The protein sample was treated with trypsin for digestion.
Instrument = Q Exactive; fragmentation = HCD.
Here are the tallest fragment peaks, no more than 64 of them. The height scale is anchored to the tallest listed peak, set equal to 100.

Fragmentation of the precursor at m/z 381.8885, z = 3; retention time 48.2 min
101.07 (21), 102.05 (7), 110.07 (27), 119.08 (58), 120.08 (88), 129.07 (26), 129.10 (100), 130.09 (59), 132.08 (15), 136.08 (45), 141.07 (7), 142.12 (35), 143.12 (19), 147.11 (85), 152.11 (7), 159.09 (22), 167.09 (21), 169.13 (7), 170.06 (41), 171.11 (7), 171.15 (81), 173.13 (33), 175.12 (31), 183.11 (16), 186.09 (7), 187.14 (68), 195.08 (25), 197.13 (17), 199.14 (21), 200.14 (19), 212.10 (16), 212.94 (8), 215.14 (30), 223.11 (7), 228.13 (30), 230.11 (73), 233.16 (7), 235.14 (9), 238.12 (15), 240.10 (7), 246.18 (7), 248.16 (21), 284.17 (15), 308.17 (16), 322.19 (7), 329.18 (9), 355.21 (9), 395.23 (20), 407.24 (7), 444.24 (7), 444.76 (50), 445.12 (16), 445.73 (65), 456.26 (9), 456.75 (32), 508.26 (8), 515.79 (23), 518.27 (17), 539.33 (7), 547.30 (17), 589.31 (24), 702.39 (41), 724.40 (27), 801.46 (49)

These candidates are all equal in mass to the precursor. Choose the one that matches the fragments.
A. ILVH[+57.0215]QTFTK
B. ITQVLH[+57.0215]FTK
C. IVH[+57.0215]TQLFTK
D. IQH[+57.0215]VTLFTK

B, that is, ITQVLH[+57.0215]FTK. b and y ions matched: 4 for A, 8 for B, 5 for C and 4 for D.

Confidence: strong, 90%
Peak annotations:
101.07 → immonium Q
110.07 → immonium H
120.08 → immonium F
129.10 → y1-H2O
130.09 → y1-NH3
147.11 → y1
187.14 → a2
197.13 → b2-H2O
215.14 → b2
248.16 → y2
329.18 → int. TQV
395.23 → y3
407.24 → int. VLH[+57.0215]
456.26 → y7-H2O^2+
456.75 → y7-NH3^2+
515.79 → y8^2+
589.31 → y4
702.39 → y5
801.46 → y6